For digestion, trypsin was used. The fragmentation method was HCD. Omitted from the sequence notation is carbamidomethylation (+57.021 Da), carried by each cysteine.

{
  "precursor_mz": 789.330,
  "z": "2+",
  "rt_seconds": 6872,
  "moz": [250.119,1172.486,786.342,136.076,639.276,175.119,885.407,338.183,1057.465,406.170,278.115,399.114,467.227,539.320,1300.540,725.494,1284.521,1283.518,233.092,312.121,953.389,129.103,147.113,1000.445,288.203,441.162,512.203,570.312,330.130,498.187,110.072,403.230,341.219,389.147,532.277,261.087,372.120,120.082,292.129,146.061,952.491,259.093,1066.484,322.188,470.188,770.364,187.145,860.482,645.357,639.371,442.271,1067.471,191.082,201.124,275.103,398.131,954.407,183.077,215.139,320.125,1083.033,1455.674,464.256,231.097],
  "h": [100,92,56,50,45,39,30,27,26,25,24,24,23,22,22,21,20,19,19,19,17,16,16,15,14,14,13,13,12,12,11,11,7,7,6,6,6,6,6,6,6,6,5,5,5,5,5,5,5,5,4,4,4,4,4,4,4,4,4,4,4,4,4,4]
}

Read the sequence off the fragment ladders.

The precursor, m/z 789.330 with charge state 2+, has neutral mass 1576.645 Da.

y series from the C-terminal end, starting value H2O + H+ (19.018):
y1 175.119: +156.101 = R
y2 338.183: +163.064 = Y
y3 467.227: +129.044 = E
y5 639.276: +172.049 = a gap consistent with D + G
y6 786.342: +147.066 = F
y7 885.407: +99.065 = V
y8 1000.445: +115.038 = D
y9 1057.465: +57.020 = G
y10 1172.486: +115.021 = maybe D
y11 1300.540: +128.054 = Q
Spacing between the final y ion and MH+: 277.11 = a gap consistent with N + Y

b ions in order from the N-terminus, measured from a proton (1.007):
b2 278.115: +277.108 = a gap consistent with N + Y
b3 406.170: +128.055 = Q

These steps get as far as {277.108}Q{115.021}GDVF{172.049}EYR, leaving the gaps open.

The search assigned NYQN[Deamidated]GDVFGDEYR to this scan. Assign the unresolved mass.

- NY: calculated 277.106, observed 277.108
- N[Deamidated]: calculated 115.027, observed 115.021
- GD: calculated 172.048, observed 172.049
The peptide's calculated mass is 1576.643 Da.

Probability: 0.99
Labelled peaks:
250.119  a2
1172.486  y10
786.342  y6
136.076  immonium Y
639.276  y5
175.119  y1
885.407  y7
338.183  y2
1057.465  y9
406.170  b3
278.115  b2
467.227  y3
1300.540  y11
1284.521  y11-NH3+i
1283.518  y11-NH3
1000.445  y8
389.147  b3-NH3
261.087  b2-NH3
120.082  immonium F
292.129  int(YQ)
320.125  int(FGD)